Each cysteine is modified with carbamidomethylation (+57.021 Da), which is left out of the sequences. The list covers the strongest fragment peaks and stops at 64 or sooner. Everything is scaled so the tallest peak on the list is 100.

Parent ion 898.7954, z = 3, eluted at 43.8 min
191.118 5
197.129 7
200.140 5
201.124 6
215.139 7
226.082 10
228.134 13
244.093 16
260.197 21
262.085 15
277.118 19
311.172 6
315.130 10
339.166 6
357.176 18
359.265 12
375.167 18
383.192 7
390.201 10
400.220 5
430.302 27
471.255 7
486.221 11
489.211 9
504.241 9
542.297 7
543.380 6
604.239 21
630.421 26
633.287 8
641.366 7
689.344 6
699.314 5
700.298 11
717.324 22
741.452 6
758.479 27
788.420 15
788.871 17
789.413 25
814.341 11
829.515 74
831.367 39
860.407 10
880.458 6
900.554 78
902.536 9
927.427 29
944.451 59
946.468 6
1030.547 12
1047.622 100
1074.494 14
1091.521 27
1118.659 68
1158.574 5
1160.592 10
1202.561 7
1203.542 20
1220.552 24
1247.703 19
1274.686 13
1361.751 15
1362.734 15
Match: M[Oxidation]NLNDINLFELNEAFAAQSLAVLK
Posterior probability: 0.40
Alternatives: M[Oxidation]NLNDINLFELNEAFAAQSIAVLK (0.40); M[Oxidation]NINDINLFELNEAFAAQSIAVLK (0.15)
Observed mass: 2693.364 Da
Explained peaks under the best match: 1047.622 y10, 900.554 y9, 829.515 y8, 1118.659 y11, 944.451 b8, 831.367 b7, 927.427 b8-NH3, 1091.521 b9, 758.479 y7, 430.302 y4, 630.421 y6, 1220.552 b10, 717.324 b6, 260.197 y2, 604.239 b5, 1203.542 b10-NH3, 1247.703 y12, 277.118 internal FE, 375.167 b3, 357.176 internal ELN, 244.093 internal NE, 1361.751 y13, 262.085 b2, 1074.494 b9-NH3, 228.134 internal NL, 359.265 y3, 814.341 b7-NH3, 700.298 b6-NH3, 486.221 internal ELNE, 226.082 internal NE-H2O, 315.130 internal NEA, 390.201 internal LFE, 489.211 b4, 1202.561 b10-H2O, 201.124 internal SL, 741.452 y7-NH3, 543.380 y5, 339.166 internal ELN-H2O, 880.458 b8-CH4SO, 311.172 b3-CH4SO, 200.140 internal NL-CO, 699.314 b6-H2O, 400.220 internal AQSL

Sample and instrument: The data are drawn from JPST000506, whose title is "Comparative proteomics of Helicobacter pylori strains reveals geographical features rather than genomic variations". The study profiles the whole proteomes of 7 Helicobacter pylori strains by LC-MS/MS. It searches the data against a non-redundant tryptic peptide database built from 52 sequenced H. pylori genomes, so that strains without a sequenced genome can also be analysed. Strains are clustered by proteome profile and compared with genome-based clustering, and phosphorylation sites are identified. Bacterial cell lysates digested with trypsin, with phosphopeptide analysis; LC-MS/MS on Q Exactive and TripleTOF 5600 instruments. Experimental condition: organism: Helicobacter pylori. The proteins had been digested by trypsin.